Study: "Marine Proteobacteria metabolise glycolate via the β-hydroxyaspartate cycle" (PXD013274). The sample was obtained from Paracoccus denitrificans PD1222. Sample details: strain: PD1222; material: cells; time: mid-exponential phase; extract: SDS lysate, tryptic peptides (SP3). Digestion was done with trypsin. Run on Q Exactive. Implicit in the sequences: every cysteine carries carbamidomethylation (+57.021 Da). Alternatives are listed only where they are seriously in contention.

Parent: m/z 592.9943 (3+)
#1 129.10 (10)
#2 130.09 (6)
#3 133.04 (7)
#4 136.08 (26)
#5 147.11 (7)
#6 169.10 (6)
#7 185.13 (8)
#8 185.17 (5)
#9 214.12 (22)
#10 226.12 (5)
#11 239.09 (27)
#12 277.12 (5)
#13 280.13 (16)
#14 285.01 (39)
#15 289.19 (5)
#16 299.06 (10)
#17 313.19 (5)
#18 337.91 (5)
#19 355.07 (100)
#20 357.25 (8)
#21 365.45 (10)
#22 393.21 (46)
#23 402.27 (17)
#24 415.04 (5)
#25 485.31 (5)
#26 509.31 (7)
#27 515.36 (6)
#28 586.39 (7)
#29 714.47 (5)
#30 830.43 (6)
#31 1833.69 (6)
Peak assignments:
147.11  y1 +K
289.19  y3 +AA
402.27  y4 +L
515.36  y5 +I
586.39  y6 +A
214.12  b2 +VN
313.19  b3 +V
129.10  y1-H2O
130.09  y1-NH3
509.31  b5-H2O
133.04  C(cam) immonium
Assignment: VNVTLCFSAAQAILAAK
How sure: 0.90
Theoretical neutral mass: 1775.9604 Da; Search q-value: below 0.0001; Source protein: Probable transaldolase (tal, A1B4Z2); Residues: 104-120; Protein's organism: Paracoccus denitrificans; Stretches of unproven order: V1-N2, T4-Q11